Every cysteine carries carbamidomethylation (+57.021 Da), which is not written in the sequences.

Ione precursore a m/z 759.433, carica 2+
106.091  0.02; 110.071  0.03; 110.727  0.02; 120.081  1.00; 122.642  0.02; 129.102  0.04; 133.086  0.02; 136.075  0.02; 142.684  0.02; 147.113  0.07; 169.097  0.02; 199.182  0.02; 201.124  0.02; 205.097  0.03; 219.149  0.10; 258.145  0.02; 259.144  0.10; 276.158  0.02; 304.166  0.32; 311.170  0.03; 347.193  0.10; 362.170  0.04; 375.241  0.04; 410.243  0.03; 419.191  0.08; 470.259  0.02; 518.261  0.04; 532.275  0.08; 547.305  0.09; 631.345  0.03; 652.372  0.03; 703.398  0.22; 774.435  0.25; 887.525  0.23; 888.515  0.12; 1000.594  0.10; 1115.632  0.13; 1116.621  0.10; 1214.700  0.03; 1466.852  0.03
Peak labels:
| m/z | ion |
|---|---|
| 120.081 | imm(F) |
| 129.102 | a2 |
| 147.113 | y1 |
| 201.124 | internal VT |
| 205.097 | internal GF |
| 258.145 | y2-H2O |
| 276.158 | y2 |
| 304.166 | b3 |
| 347.193 | y3 |
| 362.170 | internal FVD |
| 419.191 | internal GFVD |
| 518.261 | b5 |
| 547.305 | y5 |
| 631.345 | b6 |
| 703.398 | y7 |
| 774.435 | y8 |
| 887.525 | y9 |
| 888.515 | y9 13C |
| 1115.632 | y11 |
| 1116.621 | y11 13C |
| 1214.700 | y12 |
Rank 1: VGFVDIIAGVTVAEK
Estimated probability: 0.99
Modified residues: none; Monoisotopic mass: 1516.8501 Da; Share of listed intensity explained: 80%

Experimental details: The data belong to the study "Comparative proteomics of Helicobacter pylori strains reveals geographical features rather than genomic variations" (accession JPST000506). Experimental condition: organism: Helicobacter pylori. Digestion: trypsin.